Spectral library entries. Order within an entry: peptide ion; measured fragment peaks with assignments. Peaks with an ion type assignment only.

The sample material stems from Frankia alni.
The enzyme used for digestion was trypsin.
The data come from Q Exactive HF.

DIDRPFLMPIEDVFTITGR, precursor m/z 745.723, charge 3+
(175.119 9) y1+
(183.149 36) internal PI-CO
(201.124 22) a2+
(211.143 21) internal PI
(232.140 5) y2+
(333.189 18) y3+
(340.186 11) internal PIE
(446.274 22) y4+
(455.213 35) internal PIED
(494.749 4) b8++
(500.247 5) b4+
(543.271 12) b9++
(547.320 41) y5+
(624.332 12) y11++
(694.389 85) y6+
(793.458 22) y7+
(829.453 9) a7+
(857.454 44) b7+
(908.485 28) y8+
(960.494 27) a8+
(988.491 100) b8+
(1019.512 5) y9-H2O+
(1037.525 51) y9+
(1150.609 11) y10+
(1198.627 8) b10+
(1247.663 25) y11+
(1442.706 20) b12+
Posterior probability: 0.99

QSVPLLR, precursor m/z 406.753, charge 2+
(70.066 21) immonium P
(72.081 56) immonium V
(84.045 8) immonium Q-NH3
(86.097 27) immonium L/I
(101.071 9) a1+
(158.093 2) y1-NH3+
(175.119 23) y1+
(183.149 4) internal PL-CO
(188.103 4) a2+
(198.087 24) b2-H2O+
(199.071 5) b2-NH3+
(211.144 4) internal PL
(216.096 8) b2+
(249.673 61) y4++
(271.176 4) y2-NH3+
(288.203 10) y2+
(297.155 13) b3-H2O+
(315.165 2) b3+
(397.747 60) precursor-H2O++
(401.287 12) y3+
(481.312 4) y4-NH3+
(498.339 100) y4+
(507.291 3) b5-H2O+
(597.407 13) y5+
(684.439 4) y6+
Posterior probability: 0.99

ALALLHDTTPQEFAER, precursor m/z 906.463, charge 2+
(175.119 49) y1+
(185.129 20) b2+
(256.166 68) b3+
(369.249 16) b4+
(665.800 21) y11++
(876.418 39) y7+
(897.447 39) precursor-H2O++
(977.460 18) y8+
(1078.529 41) y9+
(1193.542 59) y10+
(1330.601 100) y11+
(1443.679 15) y12+
Posterior probability: 0.90

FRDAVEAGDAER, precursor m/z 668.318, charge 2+
(120.081 24) immonium F
(175.119 68) y1+
(287.148 29) b2-NH3+
(375.199 100) y3+
(419.200 15) b3+
(618.281 36) y6+
(659.317 26) precursor-H2O++
(718.344 25) b6+
(747.323 10) y7+
(846.390 10) y8+
(917.429 11) y9+
(961.439 93) b9+
(1032.452 51) y10+
(1161.507 26) b11+
Posterior probability: 0.99

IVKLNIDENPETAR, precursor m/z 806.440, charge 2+
(175.119 10) y1+
(185.164 29) a2+
(347.202 10) y3+
(454.337 35) b4+
(573.298 15) y5+
(687.340 13) y6+
(691.851 9) y12-NH3++
(700.362 100) y12++
(749.896 8) y13++
(797.929 11) precursor-NH3++
(816.382 26) y7+
(931.407 70) y8+
(1044.497 36) y9+
(1158.533 99) y10+
(1271.616 80) y11+
(1399.725 9) y12+
Posterior probability: 0.99

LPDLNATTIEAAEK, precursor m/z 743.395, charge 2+
(129.102 49) y1-H2O+
(130.086 11) y1-NH3+
(147.112 34) y1+
(183.149 32) a2+
(185.092 13) internal PD-CO
(201.087 5) internal EA
(211.144 18) b2+
(213.087 78) internal PD
(258.146 16) y2-H2O+
(276.159 18) y2+
(326.171 91) b3+
(347.193 19) y3+
(411.258 24) a4+
(418.230 30) y4+
(439.252 14) b4+
(440.212 24) internal PDLN
(511.249 15) internal PDLNA
(547.272 27) y5+
(553.296 9) b5+
(624.331 11) b6+
(660.352 13) y6+
(677.843 11) y13-H2O++
(678.338 15) y13-NH3++
(686.851 100) y13++
(734.383 12) precursor-H2O++
(734.884 13) precursor-NH3++
(761.405 32) y7+
(862.450 80) y8+
(915.484 5) y9-H2O+
(933.488 53) y9+
(1030.508 5) y10-NH3+
(1047.531 75) y10+
(1160.618 31) y11+
(1275.645 44) y12+
(1372.683 14) y13+
Posterior probability: 0.99